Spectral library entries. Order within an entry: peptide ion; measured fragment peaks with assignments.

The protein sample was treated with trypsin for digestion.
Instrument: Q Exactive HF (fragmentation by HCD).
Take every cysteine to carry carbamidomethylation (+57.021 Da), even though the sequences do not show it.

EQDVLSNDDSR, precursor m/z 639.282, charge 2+
129.066 : 10
129.102 : 13
148.534 : 6
149.410 : 5
161.989 : 5
186.124 : 8
187.108 : 13
214.119 : 6
240.098 : 46 = b2-18
258.109 : 11 = b2
262.150 : 30 = y2
285.154 : 6
302.094 : 40
355.125 : 77 = b3-18
373.136 : 10 = b3
424.218 : 6
426.200 : 39
454.194 : 28 = b4-18
575.269 : 7
606.249 : 7 = y5
693.281 : 100 = y6
806.363 : 91 = y7
891.039 : 7
905.433 : 13 = y8
907.268 : 6
1020.459 : 53 = y9
1107.438 : 6
Assignment confidence: almost certain, 99%

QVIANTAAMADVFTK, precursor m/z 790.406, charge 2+
120.080 : 14 = F immonium
129.103 : 14 = y1-18
136.076 : 28
147.112 : 19 = y1
161.492 : 14
183.113 : 22
200.139 : 74 = a2
228.134 : 55 = b2
237.619 : 14
302.092 : 100
324.188 : 24 = b3-17
341.217 : 25 = b3
395.226 : 16 = y3
463.214 : 27
721.359 : 18
781.391 : 21 = p-18^2
811.402 : 18 = y7
867.242 : 13
882.449 : 16 = y8
953.488 : 16 = y9
1239.601 : 20 = y12
1352.664 : 15 = y13
Assignment confidence: highly likely, 90%

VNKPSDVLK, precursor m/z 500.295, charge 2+
126.771 : 2
129.102 : 62 = y1-18
130.086 : 4 = y1-17
147.113 : 16 = y1
169.096 : 2
184.433 : 2
186.123 : 4 = a2
197.093 : 3 = b2-17
208.891 : 23
209.092 : 8
214.120 : 13 = b2
226.119 : 26
236.977 : 2
241.004 : 2
243.145 : 13 = int(NK)
260.195 : 8 = y2
266.859 : 2
300.118 : 4 = int(PSD)
302.078 : 7
325.185 : 4 = b3-17
359.265 : 9 = y3
371.188 : 3
393.740 : 10 = y7^2
399.186 : 10 = int(PSDV)
442.246 : 3 = y8-17^2
450.759 : 16 = y8^2
484.278 : 3
491.779 : 3 = p-17^2
512.265 : 4
640.367 : 4 = y6-18
641.331 : 4 = b6
658.376 : 100 = y6
768.459 : 4 = y7-18
786.476 : 22 = y7
868.373 : 2
Assignment confidence: almost certain, 99%

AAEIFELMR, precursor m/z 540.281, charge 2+
115.087 : 21 = a2
120.081 : 63 = F immonium
132.097 : 10
141.459 : 10
143.081 : 53 = b2
156.157 : 12
214.905 : 10
215.140 : 15
272.123 : 44 = b3
302.076 : 81
402.616 : 13
419.242 : 17 = y3
548.286 : 20 = y4
640.828 : 14
695.357 : 100 = y5
808.434 : 46 = y6
937.468 : 17 = y7
Assignment confidence: almost certain, 99%

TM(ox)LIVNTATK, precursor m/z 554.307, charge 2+
101.723 : 2
129.102 : 4 = y1-18
147.113 : 5 = y1
150.055 : 30
151.063 : 24
157.097 : 15
167.082 : 4
168.066 : 10
177.273 : 2
185.092 : 20 = b2-64
188.037 : 4
205.065 : 2
208.765 : 17
208.791 : 13
214.054 : 67
231.079 : 4 = b2-18
233.132 : 3 = int(M(ox)L-28)
248.160 : 11 = y2
249.091 : 76 = b2
261.125 : 3 = int(M(ox)L)
280.013 : 3
296.359 : 3
298.176 : 9 = b3-64
302.091 : 15
319.196 : 5 = y3
344.166 : 4 = b3-18
362.174 : 41 = b3
374.209 : 3 = int(M(ox)LI)
393.989 : 2
420.245 : 5 = y4
447.265 : 3 = a4
475.259 : 3 = b4
500.296 : 3
522.307 : 4 = p-64^2
534.291 : 20 = y5
535.301 : 3
633.357 : 55 = y6
746.441 : 55 = y7
841.513 : 4 = y8-18
859.525 : 100 = y8
932.379 : 3
Assignment confidence: almost certain, 99%